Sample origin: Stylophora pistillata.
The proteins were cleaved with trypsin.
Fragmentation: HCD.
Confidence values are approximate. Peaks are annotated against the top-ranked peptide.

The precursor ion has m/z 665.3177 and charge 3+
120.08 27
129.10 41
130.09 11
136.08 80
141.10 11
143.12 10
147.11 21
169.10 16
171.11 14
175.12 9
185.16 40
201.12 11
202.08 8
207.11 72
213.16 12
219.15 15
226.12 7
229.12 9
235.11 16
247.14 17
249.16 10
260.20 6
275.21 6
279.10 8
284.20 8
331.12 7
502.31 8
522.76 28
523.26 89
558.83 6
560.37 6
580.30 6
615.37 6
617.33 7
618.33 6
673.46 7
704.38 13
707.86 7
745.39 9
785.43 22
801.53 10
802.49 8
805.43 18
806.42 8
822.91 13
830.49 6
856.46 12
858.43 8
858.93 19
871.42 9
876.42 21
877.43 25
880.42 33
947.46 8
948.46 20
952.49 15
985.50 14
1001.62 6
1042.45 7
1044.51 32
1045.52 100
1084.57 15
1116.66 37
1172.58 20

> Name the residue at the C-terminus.
K (lysine).

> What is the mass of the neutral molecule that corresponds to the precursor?
The calculation (m/z − 1.00728) × 3 returns 1992.931 Da.

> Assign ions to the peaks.
147.11 [y1 +K] | 260.20 [y2 +L] | 704.38 [y6] | 805.43 [y7 +T] | 952.49 [y8 +F] | 1172.58 [y10 +GY] | 707.86 [y12^2 +NK] | 822.91 [y14^2 +TE] | 880.42 [y15^2 +D] | 235.11 [b2 +AY] | 1042.45 [b9] | 129.10 [y1-H2O] | 130.09 [y1-NH3] | 871.42 [y15-H2O^2] | 207.11 [a2] | 120.08 [imm F] | 136.08 [imm Y]

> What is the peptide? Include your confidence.
AYDTENKGYFTSDELLK, very strong, 99%

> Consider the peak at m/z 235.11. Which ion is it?
m/z 235.11 = b2; the first 2 residues (AY), charge 1+.